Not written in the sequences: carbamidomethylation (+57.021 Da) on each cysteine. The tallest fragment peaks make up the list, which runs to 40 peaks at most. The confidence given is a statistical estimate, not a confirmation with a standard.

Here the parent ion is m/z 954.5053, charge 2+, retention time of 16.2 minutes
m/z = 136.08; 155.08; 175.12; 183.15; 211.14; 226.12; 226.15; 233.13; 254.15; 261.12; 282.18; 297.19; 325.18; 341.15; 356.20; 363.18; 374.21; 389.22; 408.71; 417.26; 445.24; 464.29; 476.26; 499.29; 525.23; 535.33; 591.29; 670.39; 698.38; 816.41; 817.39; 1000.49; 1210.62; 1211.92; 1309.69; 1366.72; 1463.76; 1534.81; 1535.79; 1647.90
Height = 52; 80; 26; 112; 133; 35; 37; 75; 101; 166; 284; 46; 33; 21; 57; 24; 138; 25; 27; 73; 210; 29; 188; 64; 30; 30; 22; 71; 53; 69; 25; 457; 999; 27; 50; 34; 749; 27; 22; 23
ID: YPLAPGVPLPSPQDLMGR
How sure: 99%
Next best: none found
Formula: C87H138N22O24S
Precursor error: -0.8 ppm
Share of listed intensity explained: 93%
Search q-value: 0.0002
Observed mass: 1906.996 Da
Residues the ladder does not order: Y1-P2, P8-L9, P10-S11, P12-Q13, M16-G17
Ions assigned: 1210.62 y11, 1463.76 y14, 1000.49 y9, 282.18 int. PLA, 445.24 b4, 476.26 y4, 261.12 b2, 374.21 b3, 211.14 int. PL, 183.15 int. PL-CO, 254.15 int. PGV, 155.08 int. PG, 233.13 a2, 670.39 a7, 816.41 y7, 356.20 b3-H2O, 698.38 b7, 136.08 Y immonium, 1309.69 y12, 226.12 int. PQ, 1366.72 y13, 325.18 int. APGV, 525.23 int. PSPQD, 535.33 int. PLAPGV, 464.29 int. PGVPL, 1534.81 y15, 175.12 y1, 363.18 y3, 1647.90 y16, 591.29 y5, 341.15 int. PQD

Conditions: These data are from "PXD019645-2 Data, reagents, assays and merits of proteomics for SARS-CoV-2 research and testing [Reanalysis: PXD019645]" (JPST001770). Protein digestion was performed with trypsin. The instrument was Orbitrap Fusion Lumos.